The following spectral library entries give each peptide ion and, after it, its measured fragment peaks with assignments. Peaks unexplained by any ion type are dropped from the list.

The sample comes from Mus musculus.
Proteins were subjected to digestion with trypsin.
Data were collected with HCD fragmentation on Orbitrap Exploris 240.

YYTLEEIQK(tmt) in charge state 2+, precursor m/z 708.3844
136.076 100 Y immonium
187.144 30 internal TL-CO
197.128 7 internal TL-H2O
215.139 21 internal TL
230.170 39 whole tag
241.082 3 internal EE-H2O
243.133 10 internal LE
247.107 10 internal YT-H2O
259.092 10 internal EE
265.118 11 internal YT
299.139 75 a2
326.171 4 internal TLE-H2O
327.134 33 b2
344.181 10 internal TLE
372.176 9 internal LEE
376.275 58 y1
410.171 36 b3-H2O
428.181 20 b3
473.223 7 internal TLEE
486.325 7 y2-H2O
487.307 17 y2-NH3
504.334 85 y2
617.418 53 y3
728.450 8 y4-H2O
746.460 52 y4
857.492 12 y5-H2O
875.503 55 y5
988.587 18 y6
1089.634 18 y7
How sure: 0.99